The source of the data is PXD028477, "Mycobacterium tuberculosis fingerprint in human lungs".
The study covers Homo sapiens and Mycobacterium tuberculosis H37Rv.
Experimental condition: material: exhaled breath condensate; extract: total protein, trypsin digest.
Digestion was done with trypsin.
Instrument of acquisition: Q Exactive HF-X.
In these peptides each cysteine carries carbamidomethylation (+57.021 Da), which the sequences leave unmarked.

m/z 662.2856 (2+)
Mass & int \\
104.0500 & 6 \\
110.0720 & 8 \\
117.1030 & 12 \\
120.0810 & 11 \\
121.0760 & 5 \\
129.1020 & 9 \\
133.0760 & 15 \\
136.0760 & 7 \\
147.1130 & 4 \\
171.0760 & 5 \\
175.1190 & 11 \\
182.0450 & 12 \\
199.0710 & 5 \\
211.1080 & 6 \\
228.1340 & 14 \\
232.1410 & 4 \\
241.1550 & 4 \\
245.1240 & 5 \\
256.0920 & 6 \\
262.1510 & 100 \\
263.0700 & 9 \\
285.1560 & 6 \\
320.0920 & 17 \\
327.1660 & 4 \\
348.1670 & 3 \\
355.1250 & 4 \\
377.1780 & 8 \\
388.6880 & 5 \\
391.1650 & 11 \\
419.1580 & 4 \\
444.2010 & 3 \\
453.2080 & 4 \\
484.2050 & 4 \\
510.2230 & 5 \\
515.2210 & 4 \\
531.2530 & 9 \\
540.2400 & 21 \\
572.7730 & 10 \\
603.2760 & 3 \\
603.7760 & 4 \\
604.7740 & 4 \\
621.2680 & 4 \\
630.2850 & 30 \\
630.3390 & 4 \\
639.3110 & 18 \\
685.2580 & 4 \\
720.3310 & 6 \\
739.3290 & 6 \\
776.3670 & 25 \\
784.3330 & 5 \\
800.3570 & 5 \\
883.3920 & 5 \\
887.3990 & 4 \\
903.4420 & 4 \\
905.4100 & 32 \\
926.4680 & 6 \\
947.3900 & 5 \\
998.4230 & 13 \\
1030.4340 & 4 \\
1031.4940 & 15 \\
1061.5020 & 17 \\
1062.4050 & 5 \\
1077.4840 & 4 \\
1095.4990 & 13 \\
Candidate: DM[Oxidation]GVEHVYDSR - 99%
Modified residues: oxidation on M2
Theoretical neutral mass: 1322.5561 Da
Error: +0.4 ppm
Intensity explained: 69%
Observed mass: 1322.557 Da
Order taken from the database: none
Ions assigned:
ion	m/z
Imm-M	104.05
Imm-H	110.07
Imm-Y	136.08
y1	175.12
b2-64	199.07
y2-17	245.12
b3-64	256.09
y2	262.15
b2	263.07
b3	320.09
y3	377.18
y6^2+	388.69
a4	391.17
b4	419.16
y7-18^2+	444.20
y7^2+	453.21
b5-64	484.21
internal HVYD	515.22
y9^2+	531.25
y4	540.24
y10-64^2+	572.77
y10^2+	604.77
prec-64^2+	630.29
y5	639.31
b6	685.26
b7-64	720.33
y6	776.37
b7	784.33
b8-64	883.39
y7-18	887.40
y7	905.41
b8	947.39
b9-64	998.42
y9	1061.50
b9	1062.41
Probably co-isolated: VQGADLTQM[Oxidation]TDK, charge 2, m/z 661.82; its peaks: y1 147.11, b2 228.13, b3 285.16, y4 510.22, y6 739.33, y10 1095.50